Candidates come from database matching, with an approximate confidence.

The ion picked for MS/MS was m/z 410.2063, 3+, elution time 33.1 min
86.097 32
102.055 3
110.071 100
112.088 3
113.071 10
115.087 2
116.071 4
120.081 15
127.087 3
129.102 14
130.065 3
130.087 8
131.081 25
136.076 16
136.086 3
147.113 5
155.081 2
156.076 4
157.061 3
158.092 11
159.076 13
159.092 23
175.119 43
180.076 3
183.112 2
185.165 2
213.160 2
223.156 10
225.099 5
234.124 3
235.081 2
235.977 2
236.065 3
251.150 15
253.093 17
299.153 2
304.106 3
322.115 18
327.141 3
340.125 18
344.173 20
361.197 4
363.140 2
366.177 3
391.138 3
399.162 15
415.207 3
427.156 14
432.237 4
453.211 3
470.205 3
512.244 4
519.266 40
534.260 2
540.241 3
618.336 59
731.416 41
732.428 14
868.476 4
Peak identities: 86.097: L/I immonium, 110.071: H immonium, 112.088: R-17 immonium, 131.081: a2, 158.092: y1-17, 159.076: b2, 159.092: W immonium, 175.119: y1, 185.165: int. LV-28, 213.160: int. LV, 223.156: int. HL-28, 225.099: int. DH-28, 251.150: int. HL, 253.093: int. DH, 322.115: int. SDH-18, 340.125: int. SDH, 344.173: y2-17, 361.197: y2, 366.177: int. DHL, 415.207: y3-17, 427.156: int. SSDH, 432.237: y3, 453.211: int. SDHL, 519.266: y4, 618.336: y5, 731.416: y6, 868.476: y7
Peptide matches: {"ASSDHLVSAWR": "99%"}
Formula: C53H81N17O17 | Intensity explained: 76%

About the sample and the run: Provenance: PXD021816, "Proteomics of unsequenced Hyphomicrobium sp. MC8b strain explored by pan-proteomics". The specimen is from Hyphomicrobium sp. MC8b. The sample: strain: MC8b; material: cells; medium: mineral minimal medium; time: exponential phase; genome: PRJEB40967. The digesting enzyme was trypsin. The instrument used was Q Exactive HF.